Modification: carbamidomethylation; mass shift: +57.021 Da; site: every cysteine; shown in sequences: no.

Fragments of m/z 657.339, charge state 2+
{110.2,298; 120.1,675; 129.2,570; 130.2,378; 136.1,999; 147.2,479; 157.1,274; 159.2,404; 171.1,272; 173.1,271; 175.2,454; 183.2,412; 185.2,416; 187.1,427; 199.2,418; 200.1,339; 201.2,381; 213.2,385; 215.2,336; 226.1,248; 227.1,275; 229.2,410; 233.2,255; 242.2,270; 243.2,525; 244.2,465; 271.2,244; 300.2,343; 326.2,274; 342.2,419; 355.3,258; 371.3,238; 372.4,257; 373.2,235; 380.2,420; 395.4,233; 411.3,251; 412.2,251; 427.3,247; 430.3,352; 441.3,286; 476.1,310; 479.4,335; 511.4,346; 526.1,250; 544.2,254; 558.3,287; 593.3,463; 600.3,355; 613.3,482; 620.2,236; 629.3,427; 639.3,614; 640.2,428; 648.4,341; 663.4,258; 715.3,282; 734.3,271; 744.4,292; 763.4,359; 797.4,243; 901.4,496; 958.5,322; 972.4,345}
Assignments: 147.2 y(1) | 244.2 y(2) | 373.2 y(3) | 430.3 y(4) | 600.3 y(6) | 715.3 y(7) | 901.4 y(8) | 972.4 y(9) | 229.2 b(2) | 342.2 b(3) | 226.1 y(2)-18 | 227.1 y(2)-17 | 355.3 y(3)-18 | 412.2 y(4)-18 | 395.4 b(4)-18 | 201.2 a(2) | 648.4 prec-18^2+ | 159.2 imm(W)
Peptide candidates:
1) LDLAWDGIGEPK (prob. 99%)
Formula: C60H92N14O19; Matched intensity: 27%; Precursor neutral mass: 1312.663 Da

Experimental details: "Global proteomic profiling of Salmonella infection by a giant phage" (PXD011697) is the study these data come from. Sample from Salmonella phage SPN3US. Sample details: material: cells; medium: M9CA medium with glucose. Proteins were digested with trypsin. MS instrument: Orbitrap Fusion Lumos. Fragment tolerance: 0.5 m/z.